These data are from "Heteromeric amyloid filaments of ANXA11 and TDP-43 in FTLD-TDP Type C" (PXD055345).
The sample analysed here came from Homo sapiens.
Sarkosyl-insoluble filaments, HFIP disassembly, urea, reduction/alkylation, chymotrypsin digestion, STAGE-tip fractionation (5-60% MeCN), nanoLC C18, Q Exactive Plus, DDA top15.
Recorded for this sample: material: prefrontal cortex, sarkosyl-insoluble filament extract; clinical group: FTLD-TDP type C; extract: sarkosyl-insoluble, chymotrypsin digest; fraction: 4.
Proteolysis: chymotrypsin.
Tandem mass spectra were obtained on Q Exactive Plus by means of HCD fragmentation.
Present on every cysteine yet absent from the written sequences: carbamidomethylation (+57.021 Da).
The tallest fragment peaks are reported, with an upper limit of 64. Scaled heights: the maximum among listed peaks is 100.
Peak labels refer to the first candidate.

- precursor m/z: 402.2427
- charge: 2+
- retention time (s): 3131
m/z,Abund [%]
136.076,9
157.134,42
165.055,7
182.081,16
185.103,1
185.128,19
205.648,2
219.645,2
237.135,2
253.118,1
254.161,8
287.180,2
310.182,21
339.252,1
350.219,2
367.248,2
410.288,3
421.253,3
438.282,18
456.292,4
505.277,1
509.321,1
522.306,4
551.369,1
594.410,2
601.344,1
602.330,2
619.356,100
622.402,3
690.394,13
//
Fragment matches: 136.076 -> immonium Y; 157.134 -> a2+; 182.081 -> y1+; 185.128 -> b2+; 219.645 -> b4++; 253.118 -> y2+; 254.161 -> internal PR; 310.182 -> y5++; 367.248 -> internal PRL; 410.288 -> a4+; 421.253 -> b4-NH3+; 438.282 -> b4+; 505.277 -> y4-NH3+; 522.306 -> y4+; 551.369 -> b5+; 594.410 -> a6+; 602.330 -> y5-NH3+; 619.356 -> y5+; 622.402 -> b6+; 690.394 -> y6+
Interpretation: LAPRLAY (firm, 99%)
PTMs: none | Formula: C38H62N10O9 | Theoretical neutral mass: 802.4701 Da | Share of listed intensity explained: 92% | Bond coverage: 6 of 6 | From protein: Neurofilament medium polypeptide (NEFM, P07197) | Species: Homo sapiens | Measured neutral mass: 802.471 Da | Specificity: one end was not made by the enzyme | Order not shown by the fragments: none